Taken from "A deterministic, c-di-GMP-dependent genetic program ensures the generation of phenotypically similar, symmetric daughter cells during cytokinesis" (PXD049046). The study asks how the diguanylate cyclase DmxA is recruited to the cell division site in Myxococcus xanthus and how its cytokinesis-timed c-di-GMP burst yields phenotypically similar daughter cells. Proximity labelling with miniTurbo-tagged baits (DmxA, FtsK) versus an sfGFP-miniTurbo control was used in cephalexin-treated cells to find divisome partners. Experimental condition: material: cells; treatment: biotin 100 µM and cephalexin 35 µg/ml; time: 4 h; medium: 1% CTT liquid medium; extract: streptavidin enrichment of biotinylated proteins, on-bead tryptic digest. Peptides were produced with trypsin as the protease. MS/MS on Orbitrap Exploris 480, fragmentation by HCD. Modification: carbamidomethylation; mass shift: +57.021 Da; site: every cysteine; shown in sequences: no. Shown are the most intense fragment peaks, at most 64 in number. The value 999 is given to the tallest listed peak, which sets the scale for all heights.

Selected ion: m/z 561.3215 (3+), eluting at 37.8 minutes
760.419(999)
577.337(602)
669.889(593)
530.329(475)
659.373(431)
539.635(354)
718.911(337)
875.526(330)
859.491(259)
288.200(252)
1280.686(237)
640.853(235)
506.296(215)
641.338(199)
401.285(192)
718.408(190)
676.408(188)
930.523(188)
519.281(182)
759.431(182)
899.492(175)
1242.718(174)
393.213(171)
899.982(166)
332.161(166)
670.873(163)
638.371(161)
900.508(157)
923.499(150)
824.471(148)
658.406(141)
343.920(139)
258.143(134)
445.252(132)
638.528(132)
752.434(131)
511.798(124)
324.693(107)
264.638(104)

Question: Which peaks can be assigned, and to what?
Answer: 288.20 y2+ | 393.21 int(PPPT) | 401.29 y3+ | 506.30 int(PPPTL) | 530.33 y4+ | 577.34 int(PPPTLA) | 659.37 y5+ | 669.89 y12++ | 718.41 y13++ | 752.43 b7+ | 759.43 y14-NH3++ | 760.42 y6+ | 859.49 y7+ | 930.52 y8+

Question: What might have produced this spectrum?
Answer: FVPPPTLAVTEELLR
Probability: 0.99

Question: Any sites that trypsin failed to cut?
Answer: None present.

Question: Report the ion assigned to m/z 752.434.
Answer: m/z: 752.434 | Ion: b7+ | Description: the first 7 residues (FVPPPTL), charge 1+

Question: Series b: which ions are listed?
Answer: b7.

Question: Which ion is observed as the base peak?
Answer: The annotation at m/z 760.419 is y6+, which stands for the last 6 residues (TEELLR), charge 1+.